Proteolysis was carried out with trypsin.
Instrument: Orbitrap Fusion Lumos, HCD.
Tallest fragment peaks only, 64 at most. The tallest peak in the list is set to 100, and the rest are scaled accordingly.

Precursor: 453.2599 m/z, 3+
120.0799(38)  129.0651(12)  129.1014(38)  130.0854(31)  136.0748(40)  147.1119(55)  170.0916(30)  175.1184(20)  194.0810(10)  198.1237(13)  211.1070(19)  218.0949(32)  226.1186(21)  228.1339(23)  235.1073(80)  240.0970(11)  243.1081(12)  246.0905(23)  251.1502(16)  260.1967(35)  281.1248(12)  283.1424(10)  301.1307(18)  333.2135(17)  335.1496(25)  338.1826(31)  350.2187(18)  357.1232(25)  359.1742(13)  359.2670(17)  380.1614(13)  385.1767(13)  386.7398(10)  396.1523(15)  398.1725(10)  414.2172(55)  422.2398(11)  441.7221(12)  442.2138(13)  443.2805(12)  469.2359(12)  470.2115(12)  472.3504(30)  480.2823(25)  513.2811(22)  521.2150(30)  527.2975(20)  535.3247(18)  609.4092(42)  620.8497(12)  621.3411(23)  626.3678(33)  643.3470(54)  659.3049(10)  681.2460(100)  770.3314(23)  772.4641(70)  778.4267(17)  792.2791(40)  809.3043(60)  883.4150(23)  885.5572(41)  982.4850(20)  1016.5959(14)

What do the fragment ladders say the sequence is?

The precursor has m/z 453.2599 and charge 3+, which gives a neutral mass of 1356.758 Da.

Stepping through the y ions from the C-terminus, beginning from water plus a proton (19.018):
y1 147.1119: +128.0941 = K
y2 260.1967: +113.0848 = L/I
y3 359.2670: +99.0703 = V
y4 472.3504: +113.0834 = L/I
y5 609.4092: +137.0588 = H
y6 772.4641: +163.0549 = Y
y7 885.5572: +113.0931 = L/I
y8 1016.5959: +131.0387 = M
Taking the last y ion from MH+ leaves 341.17 = a gap (residues unknown)

The steps fix {341.17}MLYHLVLK, where a mass stands for residues that they leave open. I and L are not distinguished.

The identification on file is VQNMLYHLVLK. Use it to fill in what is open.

- VQN: calculated 341.170, observed 341.17
Total: 1356.759 Da calculated, 1356.758 Da from the precursor.

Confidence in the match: secure
Peak identities:
772.46 y6
147.11 y1
609.41 y5
885.56 y7
136.07 Y immonium
129.10 y1-H2O
260.20 y2
130.09 y1-NH3
472.35 y4
621.34 y10-NH3++
228.13 b2
513.28 internal-YHLV
527.30 internal-LYHL
982.49 b8-NH3
211.11 b2-NH3
350.22 internal-HLV
359.27 y3
1016.60 y8
359.17 internal-NML
443.28 y7++
386.74 y6++